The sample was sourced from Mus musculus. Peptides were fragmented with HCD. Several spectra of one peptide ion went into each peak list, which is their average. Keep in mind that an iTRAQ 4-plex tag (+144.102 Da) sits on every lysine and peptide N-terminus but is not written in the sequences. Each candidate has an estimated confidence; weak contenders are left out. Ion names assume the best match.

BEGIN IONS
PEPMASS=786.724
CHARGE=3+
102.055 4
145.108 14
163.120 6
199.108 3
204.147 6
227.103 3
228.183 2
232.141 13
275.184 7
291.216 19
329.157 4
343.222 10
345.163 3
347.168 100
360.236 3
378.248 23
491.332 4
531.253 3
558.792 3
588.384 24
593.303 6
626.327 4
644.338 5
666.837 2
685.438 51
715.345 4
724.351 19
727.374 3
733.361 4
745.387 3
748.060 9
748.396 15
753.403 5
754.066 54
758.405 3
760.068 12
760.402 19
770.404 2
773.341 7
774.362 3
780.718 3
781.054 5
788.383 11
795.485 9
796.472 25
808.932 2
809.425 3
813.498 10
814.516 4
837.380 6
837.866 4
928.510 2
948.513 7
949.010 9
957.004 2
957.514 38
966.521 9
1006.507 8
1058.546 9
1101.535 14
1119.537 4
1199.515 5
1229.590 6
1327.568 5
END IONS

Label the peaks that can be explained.
* 291.22 = y1
* 378.25 = y2
* 491.33 = y3
* 588.38 = y4
* 685.44 = y5
* 343.22 = y5++
* 813.50 = y6
* 1006.51 = y16++
* 232.14 = b1
* 347.17 = b2
* 531.25 = b4
* 644.34 = b5
* 745.39 = b6
* 558.79 = b9++
* 773.34 = b12++
* 360.24 = y2-H2O
* 795.49 = y6-H2O
* 796.47 = y6-NH3
* 758.41 = y12-H3PO4++
* 808.93 = y13-H3PO4++
* 957.51 = y16-H3PO4++
* 329.16 = b2-H2O
* 626.33 = b5-H2O
* 727.37 = b6-H2O
* 593.30 = b10-H3PO4++
* 666.84 = b11-H3PO4++
* 724.35 = b12-H3PO4++
* 788.38 = b13-H3PO4++
* 204.15 = a1
* 754.07 = prec-H3PO4+++
* 780.72 = prec-H2O+++
* 781.05 = prec-NH3+++
* 145.11 = cleaved tag
* 809.43 = y13-H3PO4++ isotope

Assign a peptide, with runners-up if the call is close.
SDPSLTSQRS[+79.9663]FDQPPLSK - 85%; alternatively SDPSLTS[+79.9663]QRSFDQPPLSK - 15%
Positional isomers that this scan does not fully resolve.